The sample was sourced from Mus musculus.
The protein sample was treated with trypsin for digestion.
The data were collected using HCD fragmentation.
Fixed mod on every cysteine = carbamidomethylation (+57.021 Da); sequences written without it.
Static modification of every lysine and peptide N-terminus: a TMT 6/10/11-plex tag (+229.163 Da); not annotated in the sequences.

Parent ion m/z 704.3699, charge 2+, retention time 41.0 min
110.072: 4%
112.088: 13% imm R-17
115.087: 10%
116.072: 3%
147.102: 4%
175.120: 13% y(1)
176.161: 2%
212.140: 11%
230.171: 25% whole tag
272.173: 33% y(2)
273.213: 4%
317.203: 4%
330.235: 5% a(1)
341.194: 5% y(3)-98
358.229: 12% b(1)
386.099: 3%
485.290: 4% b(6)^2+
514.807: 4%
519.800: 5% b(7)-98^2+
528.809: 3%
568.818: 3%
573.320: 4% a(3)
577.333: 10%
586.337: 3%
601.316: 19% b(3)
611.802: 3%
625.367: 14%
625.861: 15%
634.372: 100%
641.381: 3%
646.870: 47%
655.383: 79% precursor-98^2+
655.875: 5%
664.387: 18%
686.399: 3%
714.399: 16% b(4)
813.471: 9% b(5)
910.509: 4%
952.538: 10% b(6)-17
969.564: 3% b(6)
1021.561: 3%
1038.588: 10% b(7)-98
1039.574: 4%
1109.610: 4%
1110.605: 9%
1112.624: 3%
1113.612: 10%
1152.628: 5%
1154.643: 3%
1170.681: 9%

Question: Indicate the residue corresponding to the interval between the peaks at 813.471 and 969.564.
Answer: Subtraction gives 156.093, which matches the residue mass of arginine (R) (156.101).

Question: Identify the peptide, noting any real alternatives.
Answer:
1. QNEIVRS[Phospho]PR	99%

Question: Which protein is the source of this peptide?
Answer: Oxysterol-binding protein-related protein 6 (Osbpl6, Q8BXR9), residues 184 to 192.

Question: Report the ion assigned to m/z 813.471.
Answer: At m/z 813.471: b(5), corresponding to the first 5 residues (QNEIV), charge 1+.

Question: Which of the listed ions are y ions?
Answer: y1 and y2.